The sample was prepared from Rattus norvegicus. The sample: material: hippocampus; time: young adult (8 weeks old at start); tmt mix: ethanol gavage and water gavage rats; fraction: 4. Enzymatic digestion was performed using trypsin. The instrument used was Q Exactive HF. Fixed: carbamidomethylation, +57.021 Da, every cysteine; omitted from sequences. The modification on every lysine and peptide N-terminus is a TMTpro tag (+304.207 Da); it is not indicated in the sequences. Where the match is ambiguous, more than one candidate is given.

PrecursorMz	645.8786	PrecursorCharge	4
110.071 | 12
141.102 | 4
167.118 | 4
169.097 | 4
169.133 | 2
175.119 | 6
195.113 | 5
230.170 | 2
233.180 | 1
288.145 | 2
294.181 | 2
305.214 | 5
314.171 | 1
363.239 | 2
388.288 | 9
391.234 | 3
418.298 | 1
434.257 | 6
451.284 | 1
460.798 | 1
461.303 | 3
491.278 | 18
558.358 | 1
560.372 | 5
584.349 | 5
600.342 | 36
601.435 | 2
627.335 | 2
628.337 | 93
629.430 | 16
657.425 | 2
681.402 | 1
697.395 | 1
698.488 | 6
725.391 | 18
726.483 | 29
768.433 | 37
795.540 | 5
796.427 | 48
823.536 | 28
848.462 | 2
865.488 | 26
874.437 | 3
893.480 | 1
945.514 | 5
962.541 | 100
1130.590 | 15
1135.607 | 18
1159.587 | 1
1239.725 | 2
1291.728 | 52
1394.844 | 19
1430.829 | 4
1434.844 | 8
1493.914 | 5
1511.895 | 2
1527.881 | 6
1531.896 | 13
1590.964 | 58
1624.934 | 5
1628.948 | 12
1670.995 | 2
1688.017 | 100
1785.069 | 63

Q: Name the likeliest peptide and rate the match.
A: {"EGHPAPPPVKPPPSPVNVR": "99%"}

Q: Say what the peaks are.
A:
175.119 y(1)
584.349 y(5)
768.433 y(7)
865.488 y(8)
962.541 y(9)
1394.844 y(10)
1493.914 y(11)
1590.964 y(12)
1688.017 y(13)
1785.069 y(14)
434.257 b(1)
491.278 b(2)
628.337 b(3)
725.391 b(4)
796.427 b(5)
893.480 b(6)
848.462 y(8)-NH3
945.514 y(9)-NH3
1670.995 y(13)-NH3
600.342 a(3)
697.395 a(4)
141.102 PA-CO internal
167.118 PP-CO internal
169.097 PA internal
195.113 PP internal
294.181 PPV internal
391.234 PPPV internal
629.430 PVK internal
726.483 PPVK internal
823.536 PPPVK internal
110.071 immonium H
305.214 intact tag

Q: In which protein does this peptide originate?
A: WAS/WASL interacting protein family, member 2 (Wipf2, D3ZUD3), residues 222 to 240 (other genes whose proteins hold it: 1).

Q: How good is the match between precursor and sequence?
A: The m/z calculates to 645.8781, so the error is +0.8 ppm.

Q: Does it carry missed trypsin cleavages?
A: None present.

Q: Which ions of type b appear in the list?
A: b1, b2, b3, b4, b5 and b6.